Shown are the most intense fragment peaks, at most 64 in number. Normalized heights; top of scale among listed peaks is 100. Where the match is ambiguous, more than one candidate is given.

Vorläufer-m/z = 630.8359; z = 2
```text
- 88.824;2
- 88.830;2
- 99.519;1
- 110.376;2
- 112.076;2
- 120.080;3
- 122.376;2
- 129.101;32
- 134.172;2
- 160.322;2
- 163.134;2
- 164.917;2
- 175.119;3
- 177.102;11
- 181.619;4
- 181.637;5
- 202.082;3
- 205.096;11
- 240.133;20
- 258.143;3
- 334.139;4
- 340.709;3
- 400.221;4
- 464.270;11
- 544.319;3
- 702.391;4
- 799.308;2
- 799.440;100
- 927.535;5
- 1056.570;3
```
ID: GFEKPSAIQQR
Certainty: 0.99
Also possible: none
Molecular formula: C55H89N17O17; Calculated mass: 1259.6622 Da; Precursor error: -4.0 ppm; Share of listed intensity explained: 74%; Backbone bonds with an ion: 6 of 10; Precursor neutral mass: 1259.657 Da; Order taken from the database: G1-F2, S6-A7, I8-Q10
Peaks accounted for: 799.440 [y7] | 240.133 [int. EK-H2O] | 177.102 [a2] | 205.096 [b2] | 464.270 [y8²⁺] | 927.535 [y8] | 702.391 [y6] | 400.221 [y7²⁺] | 334.139 [b3] | 1056.570 [y9] | 175.119 [y1] | 544.319 [y4] | 258.143 [int. EK] | 120.080 [Imm-F]

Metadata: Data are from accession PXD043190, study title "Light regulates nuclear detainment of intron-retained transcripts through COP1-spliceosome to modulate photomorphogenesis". The biological source of the sample is Arabidopsis thaliana. The sample: genotype: DCS3 overexpression (HA tag); treatment: immunoprecipitation bait DCS3 (HA tag). Peptides were produced with trypsin as the protease. Measured on Orbitrap Fusion (HCD).